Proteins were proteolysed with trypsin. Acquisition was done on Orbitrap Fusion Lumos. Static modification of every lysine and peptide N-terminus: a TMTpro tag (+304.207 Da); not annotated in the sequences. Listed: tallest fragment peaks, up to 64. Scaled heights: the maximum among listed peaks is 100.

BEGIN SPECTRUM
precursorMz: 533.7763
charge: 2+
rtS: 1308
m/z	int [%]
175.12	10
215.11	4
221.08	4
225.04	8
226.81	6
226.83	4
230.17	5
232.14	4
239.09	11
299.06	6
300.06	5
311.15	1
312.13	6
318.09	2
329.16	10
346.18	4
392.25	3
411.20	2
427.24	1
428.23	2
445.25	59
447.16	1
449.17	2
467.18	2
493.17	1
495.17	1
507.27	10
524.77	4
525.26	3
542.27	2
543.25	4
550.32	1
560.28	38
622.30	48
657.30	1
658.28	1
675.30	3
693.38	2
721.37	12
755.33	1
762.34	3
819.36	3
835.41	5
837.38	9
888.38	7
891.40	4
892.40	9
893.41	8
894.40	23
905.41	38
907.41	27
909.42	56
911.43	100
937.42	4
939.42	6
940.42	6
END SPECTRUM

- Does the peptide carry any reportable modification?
  No modification to report.

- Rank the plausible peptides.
  1) SDDVNGR	firm

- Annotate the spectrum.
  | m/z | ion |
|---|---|
| 175.12 | y1 |
| 232.14 | y2 |
| 346.18 | y3 |
| 445.25 | y4 |
| 560.28 | y5 |
| 675.30 | y6 |
| 392.25 | b1 |
| 507.27 | b2 |
| 622.30 | b3 |
| 721.37 | b4 |
| 835.41 | b5 |
| 215.11 | y2-NH3 |
| 329.16 | y3-NH3 |
| 427.24 | y4-H2O |
| 428.23 | y4-NH3 |
| 542.27 | y5-H2O |
| 543.25 | y5-NH3 |
| 657.30 | y6-H2O |
| 658.28 | y6-NH3 |
| 693.38 | a4 |
| 524.77 | parent-H2O²⁺ |
| 525.26 | parent-NH3²⁺ |